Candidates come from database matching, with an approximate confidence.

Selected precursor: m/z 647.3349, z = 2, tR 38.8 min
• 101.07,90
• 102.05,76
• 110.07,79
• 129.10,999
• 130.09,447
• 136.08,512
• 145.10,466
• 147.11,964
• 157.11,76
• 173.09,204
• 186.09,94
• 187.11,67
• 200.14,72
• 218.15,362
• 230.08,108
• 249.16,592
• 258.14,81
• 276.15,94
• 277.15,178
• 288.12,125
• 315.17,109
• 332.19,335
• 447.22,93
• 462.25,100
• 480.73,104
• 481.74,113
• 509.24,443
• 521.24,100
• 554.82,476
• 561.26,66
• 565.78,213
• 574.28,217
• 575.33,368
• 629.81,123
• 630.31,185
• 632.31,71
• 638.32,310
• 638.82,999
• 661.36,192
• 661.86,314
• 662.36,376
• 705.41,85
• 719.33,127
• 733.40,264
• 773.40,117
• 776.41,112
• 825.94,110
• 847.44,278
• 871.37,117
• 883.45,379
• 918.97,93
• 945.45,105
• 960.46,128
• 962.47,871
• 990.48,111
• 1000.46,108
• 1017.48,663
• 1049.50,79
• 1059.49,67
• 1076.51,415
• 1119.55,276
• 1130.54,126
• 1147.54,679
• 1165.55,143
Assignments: 129.10 is y1-H2O, 638.82 is parent-NH3 2+, 147.11 is y1, 962.47 is b9, 130.09 is y1-NH3, 1076.51 is b10, 662.36 is b6, 575.33 is b5, 218.15 is y2, 332.19 is y3, 638.32 is parent-H2O 2+, 847.44 is b8, 1119.55 is y11-H2O, 733.40 is b7, 574.28 is b11 2+, 719.33 is y7, 481.74 is b9 2+, 990.48 is y10, 315.17 is y3-NH3, 230.08 is int(ND), 945.45 is b9-NH3, 462.25 is b4, 186.09 is int(AN), 447.22 is y4, 705.41 is a7, 200.14 is y2-H2O, 1059.49 is b10-NH3
Sequence: RFSALSANDNAK
Certainty: fairly confident, 90%
Modifications: none
Molecular formula: C54H88N18O19
Mass error: +6.1 ppm
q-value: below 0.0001
Residues the ladder does not order: R1-F2, S3-A4
Likely also present: YLGPARDNMEK, 2+, precursor 647.32. Ions: 276.15 is y2, 277.15 is b2, 521.24 is y4, 773.40 is b7, 960.46 is y8, 1017.48 is y9

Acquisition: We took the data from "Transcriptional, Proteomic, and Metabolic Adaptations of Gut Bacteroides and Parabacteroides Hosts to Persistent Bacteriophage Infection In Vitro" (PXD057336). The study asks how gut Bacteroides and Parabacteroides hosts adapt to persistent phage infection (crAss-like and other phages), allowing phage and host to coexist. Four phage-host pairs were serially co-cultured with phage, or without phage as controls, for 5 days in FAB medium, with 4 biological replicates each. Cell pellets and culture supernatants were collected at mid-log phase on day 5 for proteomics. Pellets and lyophilized supernatants were lysed in SDS/TEAB, reduced with DTT, alkylated with IAA and trypsin-digested on S-Trap columns. 1D nanoLC-MS/MS ran on a 75 cm C18 column with a 140 min gradient on an Orbitrap Exploris 480, top-15 DDA. The proteins had been digested by trypsin. Instrument: Orbitrap Exploris 480; fragmentation: HCD.